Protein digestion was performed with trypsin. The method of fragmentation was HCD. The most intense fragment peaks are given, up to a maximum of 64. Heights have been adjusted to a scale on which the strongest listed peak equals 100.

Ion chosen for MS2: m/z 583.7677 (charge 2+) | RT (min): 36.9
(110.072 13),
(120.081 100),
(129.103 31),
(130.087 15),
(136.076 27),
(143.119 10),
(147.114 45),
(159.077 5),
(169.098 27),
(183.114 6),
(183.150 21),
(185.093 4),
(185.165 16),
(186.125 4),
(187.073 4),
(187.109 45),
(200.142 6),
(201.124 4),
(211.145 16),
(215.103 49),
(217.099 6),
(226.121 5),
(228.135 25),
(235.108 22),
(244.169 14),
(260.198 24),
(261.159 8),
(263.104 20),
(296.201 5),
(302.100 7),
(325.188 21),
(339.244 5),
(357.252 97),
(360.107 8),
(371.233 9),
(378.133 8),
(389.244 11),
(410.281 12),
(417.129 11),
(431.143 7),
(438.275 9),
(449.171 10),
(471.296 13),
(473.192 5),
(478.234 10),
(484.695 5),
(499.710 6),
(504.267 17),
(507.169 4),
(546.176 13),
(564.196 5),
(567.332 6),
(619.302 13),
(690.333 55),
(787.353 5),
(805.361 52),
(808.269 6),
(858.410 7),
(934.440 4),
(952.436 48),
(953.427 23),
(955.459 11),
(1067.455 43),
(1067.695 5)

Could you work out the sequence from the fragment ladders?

The neutral mass of the precursor (m/z 583.7677, 2+) is 1165.521 Da.

y-ion series, C-terminus onward, starting at 19.018 (water plus a proton):
y1 147.114: +128.096 = K
y2 260.198: +113.084 = L/I
y3 389.244: +129.046 = E
y4 504.267: +115.023 = D
y5 619.302: +115.035 = D
y6 690.333: +71.031 = A
y7 805.361: +115.028 = D
y8 952.436: +147.075 = F
y9 1067.455: +115.019 = D
What remains between the final y ion and the whole peptide (MH+)? 99.07 = V

Record: peptide VDFDADDELK, matched; mass 1165.514 Da, calculated. The mass differences alone cannot distinguish L from I.

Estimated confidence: very strong
Peak labels: 147.114: y1, 260.198: y2, 389.244: y3, 504.267: y4, 619.302: y5, 690.333: y6, 805.361: y7, 952.436: y8, 1067.455: y9, 215.103: b2, 129.103: y1-18, 130.087: y1-17, 371.233: y3-18, 787.353: y7-18, 187.109: a2, 159.077: internal DA-28, 187.073: internal DA, 235.108: internal DF-28, 263.104: internal DF, 302.100: internal DAD, 360.107: internal DDE, 378.133: internal DFD, 417.129: internal DADD, 431.143: internal ADDE, 449.171: internal DFDA, 473.192: internal DDEL, 120.081: imm(F)